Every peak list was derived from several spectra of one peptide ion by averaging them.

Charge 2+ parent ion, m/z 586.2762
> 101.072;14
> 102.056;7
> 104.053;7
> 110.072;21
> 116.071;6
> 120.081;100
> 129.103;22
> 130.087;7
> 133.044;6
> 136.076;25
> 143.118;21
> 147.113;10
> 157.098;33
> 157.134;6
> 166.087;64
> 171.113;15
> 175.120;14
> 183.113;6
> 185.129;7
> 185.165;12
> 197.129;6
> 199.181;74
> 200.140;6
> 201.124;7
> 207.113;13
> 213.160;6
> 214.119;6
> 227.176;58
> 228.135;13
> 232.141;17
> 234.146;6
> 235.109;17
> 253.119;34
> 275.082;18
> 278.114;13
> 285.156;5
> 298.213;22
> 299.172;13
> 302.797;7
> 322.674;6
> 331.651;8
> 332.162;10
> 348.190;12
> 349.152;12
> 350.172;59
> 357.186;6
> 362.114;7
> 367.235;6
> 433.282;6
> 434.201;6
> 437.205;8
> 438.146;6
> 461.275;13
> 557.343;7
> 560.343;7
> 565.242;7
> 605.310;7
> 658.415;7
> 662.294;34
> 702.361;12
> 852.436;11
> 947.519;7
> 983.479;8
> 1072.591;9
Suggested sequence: LLAYNC(+57.02)SPSF (99%)
Modified residues: carbamidomethylation on C6
Formula: C53H78N12O16S
Share of listed intensity explained: 56%
Source protein: Isocitrate lyase (aceA, P0A9G6)
Labelled peaks:
166.087,y1
253.119,y2
350.172,y3
437.205,y4
227.176,b2
298.213,b3
461.275,b4
235.109,y2-H2O
332.162,y3-H2O
199.181,a2
433.282,a4
157.134,LA-CO internal
185.129,LA internal
275.082,NC(+57.02) internal
278.114,YN internal
348.190,LAY internal
349.152,AYN internal
362.114,NC(+57.02)S internal
438.146,YNC(+57.02) internal
120.081,imm. F
133.044,imm. C(cam)
136.076,imm. Y

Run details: The sample material stems from Escherichia coli. Ions fragmented via HCD.